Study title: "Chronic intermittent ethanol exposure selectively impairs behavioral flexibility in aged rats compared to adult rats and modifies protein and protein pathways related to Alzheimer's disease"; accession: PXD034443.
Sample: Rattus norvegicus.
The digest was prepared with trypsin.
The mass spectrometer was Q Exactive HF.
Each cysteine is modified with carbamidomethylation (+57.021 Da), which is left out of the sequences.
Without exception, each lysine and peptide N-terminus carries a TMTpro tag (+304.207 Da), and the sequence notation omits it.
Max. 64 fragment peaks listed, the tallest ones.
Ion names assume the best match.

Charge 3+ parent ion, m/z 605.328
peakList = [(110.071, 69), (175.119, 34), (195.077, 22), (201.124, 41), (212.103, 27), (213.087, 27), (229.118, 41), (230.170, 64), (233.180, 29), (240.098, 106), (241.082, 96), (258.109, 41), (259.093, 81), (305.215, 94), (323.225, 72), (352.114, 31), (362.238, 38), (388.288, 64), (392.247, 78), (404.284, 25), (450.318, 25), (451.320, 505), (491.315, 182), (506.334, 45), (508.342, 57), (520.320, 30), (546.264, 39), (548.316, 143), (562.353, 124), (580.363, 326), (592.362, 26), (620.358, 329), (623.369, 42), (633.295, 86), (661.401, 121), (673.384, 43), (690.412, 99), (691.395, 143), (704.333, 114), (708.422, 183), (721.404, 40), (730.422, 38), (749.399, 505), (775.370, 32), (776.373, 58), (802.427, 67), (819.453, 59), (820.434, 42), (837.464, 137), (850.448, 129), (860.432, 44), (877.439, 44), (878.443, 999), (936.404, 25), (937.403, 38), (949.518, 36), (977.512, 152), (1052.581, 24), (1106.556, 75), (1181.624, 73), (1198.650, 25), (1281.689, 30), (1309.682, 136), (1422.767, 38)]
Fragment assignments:
internal VE-CO: 201.124
internal VE: 229.118
internal EQ-H2O: 240.098
internal EE-H2O: 241.082
internal EQ: 258.109
internal EE: 259.093
tag ion: 305.215
b1: 392.247
y1: 451.320
b2: 491.315
y2-H2O: 562.353
y2: 580.363
a3: 592.362
b3: 620.358
y3-H2O: 690.412
y3-NH3: 691.395
y3: 708.422
a4: 721.404
b4: 749.399
y4-H2O: 819.453
y4-NH3: 820.434
y4: 837.464
a5: 850.448
b5-H2O: 860.432
b5: 878.443
a6: 949.518
b6: 977.512
b7: 1106.556
Assignment: SVEEEVEQEK (0.99)
PTMs: only the fixed ones; Calculated monoisotopic mass: 1812.9602 Da; Protein match: Intraflagellar transport 74 homolog (Chlamydomonas) (Ift74, F7FIM8); Species: Rattus norvegicus; Precursor neutral mass: 1812.962 Da; Residues the ladder does not order: none